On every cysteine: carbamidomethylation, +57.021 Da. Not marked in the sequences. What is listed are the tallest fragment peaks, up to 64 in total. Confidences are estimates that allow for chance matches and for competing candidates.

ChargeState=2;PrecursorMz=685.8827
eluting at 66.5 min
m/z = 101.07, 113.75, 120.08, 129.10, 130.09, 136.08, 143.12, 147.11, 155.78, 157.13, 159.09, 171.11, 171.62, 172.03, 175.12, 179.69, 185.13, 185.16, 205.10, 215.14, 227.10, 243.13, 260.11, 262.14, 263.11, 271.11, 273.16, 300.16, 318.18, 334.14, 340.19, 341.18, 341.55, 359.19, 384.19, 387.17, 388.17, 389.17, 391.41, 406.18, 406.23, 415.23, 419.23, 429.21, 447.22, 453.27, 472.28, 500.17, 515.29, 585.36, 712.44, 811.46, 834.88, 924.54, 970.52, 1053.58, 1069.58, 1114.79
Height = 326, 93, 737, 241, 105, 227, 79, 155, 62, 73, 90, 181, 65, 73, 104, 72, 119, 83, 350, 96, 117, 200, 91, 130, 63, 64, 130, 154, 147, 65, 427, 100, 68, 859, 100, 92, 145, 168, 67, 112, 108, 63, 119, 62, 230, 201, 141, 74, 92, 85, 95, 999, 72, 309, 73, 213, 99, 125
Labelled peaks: 147.11 is y1, 262.14 is y2, 359.19 is y3, 472.28 is y4, 585.36 is y5, 811.46 is y7, 406.23 is y7 2+, 924.54 is y8, 1053.58 is y9, 205.10 is b2, 318.18 is b3, 447.22 is b4, 129.10 is y1-H2O, 130.09 is y1-NH3, 341.18 is y3-H2O, 429.21 is b4-H2O, 419.23 is a4, 143.12 is int. GL-CO, 171.11 is int. GL, 215.14 is int. LE-CO, 227.10 is int. PE, 243.13 is int. LE, 300.16 is int. GLE, 340.19 is int. ELP, 453.27 is int. LELP, 120.08 is imm(F)
Ranking: {"FGLELPELLPDK": "secure"}
Chemical formula: C65H103N13O19; Intensity explained: 67%; Source protein: Multifunctional 2-oxoglutarate metabolism enzyme (kgd, P9WIS5); Position in protein: 1184-1195; Organism: Mycobacterium tuberculosis; Observed mass: 1369.751 Da; Residues the ladder does not order: F1-G2, P6-E7

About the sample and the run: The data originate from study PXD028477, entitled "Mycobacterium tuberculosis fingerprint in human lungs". Organisms in this study: Homo sapiens and Mycobacterium tuberculosis H37Rv. Experimental condition: material: exhaled breath condensate; extract: total protein, trypsin digest. The sample was digested using trypsin. Instrument used: Q Exactive HF-X.